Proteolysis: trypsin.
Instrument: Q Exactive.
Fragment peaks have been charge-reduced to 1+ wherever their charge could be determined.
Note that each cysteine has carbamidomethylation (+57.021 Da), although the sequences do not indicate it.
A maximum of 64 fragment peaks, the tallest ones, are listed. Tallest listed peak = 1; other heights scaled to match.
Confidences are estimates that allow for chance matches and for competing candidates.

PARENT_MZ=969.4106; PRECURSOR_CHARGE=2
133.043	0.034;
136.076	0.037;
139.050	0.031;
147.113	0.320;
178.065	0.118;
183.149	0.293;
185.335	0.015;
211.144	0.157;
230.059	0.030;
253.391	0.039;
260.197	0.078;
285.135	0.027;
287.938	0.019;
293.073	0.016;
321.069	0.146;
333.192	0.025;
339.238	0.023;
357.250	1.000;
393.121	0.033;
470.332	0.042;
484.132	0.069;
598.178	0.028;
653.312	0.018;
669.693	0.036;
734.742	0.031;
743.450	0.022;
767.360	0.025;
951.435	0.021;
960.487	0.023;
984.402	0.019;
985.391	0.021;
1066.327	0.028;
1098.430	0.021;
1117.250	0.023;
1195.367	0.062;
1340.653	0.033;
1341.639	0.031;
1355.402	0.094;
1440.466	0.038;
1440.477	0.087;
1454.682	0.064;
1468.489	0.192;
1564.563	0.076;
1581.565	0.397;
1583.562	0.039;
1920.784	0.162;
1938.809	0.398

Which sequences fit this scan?
CCYNGCNHECLIPIK, near certain

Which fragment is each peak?
- a1, 133.04
- Imm-Y, 136.08
- y1, 147.11
- int(IP-CO), 183.15
- int(IP), 211.14
- y2, 260.20
- a2, 293.07
- b2, 321.07
- y3-H2O, 339.24
- y3, 357.25
- y4, 470.33
- b3, 484.13
- b4, 598.18
- b10-NH3(2+), 669.69
- b11(2+), 734.74
- y6, 743.45
- b8, 1066.33
- b9, 1195.37
- y11, 1340.65
- b10, 1355.40
- y12, 1454.68
- b11, 1468.49
- b12-NH3, 1564.56
- b12, 1581.57

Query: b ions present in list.
b2, b3, b4, b8, b9, b10, b11 and b12.

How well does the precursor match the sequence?
The theoretical m/z is 969.4099, which gives an error of +0.7 ppm.

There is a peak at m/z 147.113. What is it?
That peak, m/z 147.113, is y1: the last residue (K), charge 1+.